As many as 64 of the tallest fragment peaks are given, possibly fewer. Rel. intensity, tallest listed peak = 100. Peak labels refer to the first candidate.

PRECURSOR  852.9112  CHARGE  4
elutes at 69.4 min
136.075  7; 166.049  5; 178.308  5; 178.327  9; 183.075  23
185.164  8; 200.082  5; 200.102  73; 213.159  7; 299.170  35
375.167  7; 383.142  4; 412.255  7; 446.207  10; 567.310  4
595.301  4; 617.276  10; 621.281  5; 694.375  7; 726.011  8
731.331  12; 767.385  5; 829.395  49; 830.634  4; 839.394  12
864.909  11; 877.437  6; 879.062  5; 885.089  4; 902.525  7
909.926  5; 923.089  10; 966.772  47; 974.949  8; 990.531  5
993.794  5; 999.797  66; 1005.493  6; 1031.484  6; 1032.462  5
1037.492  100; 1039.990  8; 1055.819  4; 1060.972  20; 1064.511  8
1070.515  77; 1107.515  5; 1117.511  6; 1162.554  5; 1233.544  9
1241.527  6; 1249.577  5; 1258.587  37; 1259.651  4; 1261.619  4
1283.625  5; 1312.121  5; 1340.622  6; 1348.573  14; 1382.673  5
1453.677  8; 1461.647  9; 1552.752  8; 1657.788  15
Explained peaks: 375.167 is y2 +C[Nethylmaleimide]K, 446.207 is y3 +A, 767.385 is y6 +AHI, 1005.493 is y8 +HT, 1233.544 is y9 +C[Nethylmaleimide], 617.276 is y9^2, 1348.573 is y10 +D, 1461.647 is y11 +L, 731.331 is y11^2, 1657.788 is y13 +PV, 829.395 is y13^2, 864.909 is y14^2 +A, 974.949 is y16^2 +GY, 1032.462 is y17^2 +N[Deamidated], 1060.972 is y18^2 +G, 1117.511 is y19^2 +I, 1258.587 is y22^2 +PGQ, 839.394 is y22^3, 885.089 is y23^3 +H, 923.089 is y24^3 +N, 966.772 is y25^3 +M, 999.797 is y26^3 +V, 1037.492 is y27^3 +I, 1070.515 is y28^3 +V, 200.102 is b2 +AQ, 299.170 is b3 +V, 412.255 is b4 +I, 990.531 is b9, 1249.577 is y22-H2O^2, 183.075 is b2-NH3, 185.164 is internal-VI-CO, 213.159 is internal-VI, 136.075 is imm(Y)
Best hit: AQVIVMNHPGQIGN[Deamidated]GYAPVLDC[Nethylmaleimide]HTAHIAC[Nethylmaleimide]K
How sure: 98%
Chemical formula: C149H230N42O44S3
Calculated monoisotopic mass: 3407.6213 Da
Precursor mass error: -1.6 ppm
Explained intensity: 81%
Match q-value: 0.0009
Measured neutral mass: 3407.616 Da

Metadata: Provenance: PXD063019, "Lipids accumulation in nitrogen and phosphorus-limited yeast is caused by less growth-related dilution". The study covers Yarrowia lipolytica and Rhodotorula toruloides. The sample was digested using trypsin. Fragmentation used: HCD.